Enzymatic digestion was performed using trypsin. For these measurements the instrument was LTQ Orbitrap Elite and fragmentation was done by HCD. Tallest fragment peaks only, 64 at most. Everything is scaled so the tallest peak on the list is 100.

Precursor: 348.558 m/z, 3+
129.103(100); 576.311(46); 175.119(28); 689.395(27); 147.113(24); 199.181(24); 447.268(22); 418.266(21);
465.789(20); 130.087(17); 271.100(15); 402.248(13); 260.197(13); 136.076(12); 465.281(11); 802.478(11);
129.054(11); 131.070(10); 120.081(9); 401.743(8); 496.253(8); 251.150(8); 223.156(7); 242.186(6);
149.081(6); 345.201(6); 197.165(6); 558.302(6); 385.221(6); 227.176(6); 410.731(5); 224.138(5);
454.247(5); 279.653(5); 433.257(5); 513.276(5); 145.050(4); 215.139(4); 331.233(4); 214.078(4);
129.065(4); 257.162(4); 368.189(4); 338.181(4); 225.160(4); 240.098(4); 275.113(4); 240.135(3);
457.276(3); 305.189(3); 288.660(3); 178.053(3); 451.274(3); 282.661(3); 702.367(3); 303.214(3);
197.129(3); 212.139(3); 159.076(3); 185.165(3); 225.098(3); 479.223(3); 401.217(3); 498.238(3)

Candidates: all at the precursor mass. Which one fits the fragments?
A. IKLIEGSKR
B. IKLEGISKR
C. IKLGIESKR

Result: A, IKLIEGSKR. Totals of matched b and y ions: 12 for A, 8 for B and 8 for C.

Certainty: near certain, 99%
Labelled peaks: {"175.119": "y1", "303.214": "y2", "447.268": "y4", "224.138": "y4(2+)", "576.311": "y5", "288.660": "y5(2+)", "689.395": "y6", "345.201": "y6(2+)", "802.478": "y7", "401.743": "y7(2+)", "465.789": "y8(2+)", "242.186": "b2", "558.302": "y5-H2O", "279.653": "y5-H2O(2+)", "457.276": "y8-NH3(2+)", "225.160": "b2-NH3"}